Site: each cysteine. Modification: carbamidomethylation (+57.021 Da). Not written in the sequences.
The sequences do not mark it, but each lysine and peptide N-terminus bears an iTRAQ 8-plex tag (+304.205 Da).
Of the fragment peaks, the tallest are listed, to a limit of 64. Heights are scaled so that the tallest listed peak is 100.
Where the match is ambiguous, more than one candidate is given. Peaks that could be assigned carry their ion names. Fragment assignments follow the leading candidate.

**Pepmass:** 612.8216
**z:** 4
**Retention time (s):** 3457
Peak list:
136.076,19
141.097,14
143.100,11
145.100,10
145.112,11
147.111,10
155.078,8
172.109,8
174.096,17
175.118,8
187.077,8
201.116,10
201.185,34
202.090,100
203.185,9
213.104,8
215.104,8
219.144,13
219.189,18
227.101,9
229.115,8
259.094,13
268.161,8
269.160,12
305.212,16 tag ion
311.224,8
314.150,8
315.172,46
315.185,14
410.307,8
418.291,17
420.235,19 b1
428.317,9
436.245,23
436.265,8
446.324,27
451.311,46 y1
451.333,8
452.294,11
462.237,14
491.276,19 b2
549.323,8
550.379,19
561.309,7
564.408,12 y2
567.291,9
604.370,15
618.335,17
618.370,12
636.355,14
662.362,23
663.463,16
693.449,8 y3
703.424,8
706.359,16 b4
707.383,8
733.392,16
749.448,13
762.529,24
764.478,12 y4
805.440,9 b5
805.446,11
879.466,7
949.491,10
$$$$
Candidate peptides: {"N(+0.98)ATNVEQAFMAMAAEIK": "90%"}
Formula: C92[13C]14H174N26[15N]2O33S2
Theoretical neutral mass: 2447.2650 Da
Share of listed intensity explained: 16%
Cleavages seen: 8 of 16
Observed mass: 2447.257 Da
Stretches of unproven order: T3-N4, E6-A13

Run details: The sample was taken from Arachis hypogaea. For digestion, trypsin was used. The measurements were made on TripleTOF 5600.